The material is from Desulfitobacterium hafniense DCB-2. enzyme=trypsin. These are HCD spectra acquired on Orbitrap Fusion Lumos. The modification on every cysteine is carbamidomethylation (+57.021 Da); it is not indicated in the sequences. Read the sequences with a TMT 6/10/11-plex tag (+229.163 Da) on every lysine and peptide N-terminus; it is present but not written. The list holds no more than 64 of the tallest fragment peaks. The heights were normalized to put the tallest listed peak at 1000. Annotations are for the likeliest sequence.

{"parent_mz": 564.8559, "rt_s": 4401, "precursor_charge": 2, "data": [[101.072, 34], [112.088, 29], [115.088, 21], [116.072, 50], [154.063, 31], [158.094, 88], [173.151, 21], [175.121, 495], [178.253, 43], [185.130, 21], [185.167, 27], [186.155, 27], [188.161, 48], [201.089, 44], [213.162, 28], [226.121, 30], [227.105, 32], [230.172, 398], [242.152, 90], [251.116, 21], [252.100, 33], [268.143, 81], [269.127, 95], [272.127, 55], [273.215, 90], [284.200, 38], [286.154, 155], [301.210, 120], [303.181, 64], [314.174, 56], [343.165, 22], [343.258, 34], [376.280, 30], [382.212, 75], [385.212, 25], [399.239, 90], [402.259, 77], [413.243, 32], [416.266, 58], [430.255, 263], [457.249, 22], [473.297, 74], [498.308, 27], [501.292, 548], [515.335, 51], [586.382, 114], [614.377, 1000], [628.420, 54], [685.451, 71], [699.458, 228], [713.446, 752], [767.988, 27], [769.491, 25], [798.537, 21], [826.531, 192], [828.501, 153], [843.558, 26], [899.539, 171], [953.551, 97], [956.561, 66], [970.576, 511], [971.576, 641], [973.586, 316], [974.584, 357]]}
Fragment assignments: y1 at 175.12, y2 at 303.18, y3 at 416.27, y4 at 515.34, y5 at 628.42, y6 at 699.46, y7 at 828.50, b1 at 301.21, b2 at 430.26, b3 at 501.29, b4 at 614.38, b5 at 713.45, b6 at 826.53, y1-17 at 158.09, y2-17 at 286.15, y3-17 at 399.24, y4-17 at 498.31, a1 at 273.22, a2 at 402.26, a3 at 473.30, a4 at 586.38, a5 at 685.45, a6 at 798.54, int(AL) at 185.13, int(LV-28) at 185.17, int(EA) at 201.09, int(LV) at 213.16, int(LQ) at 242.15, int(ALV) at 284.20, int(EAL) at 314.17, int(EALV) at 413.24, imm Q at 101.07, imm R-17 at 112.09, intact tag at 230.17
Peptide call: AEALVLQR - 0.99
Chemical formula: C47[13C]4H90N13[15N]O14 | Bond coverage: 7 of 7 | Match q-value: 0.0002 | Order not shown by the fragments: none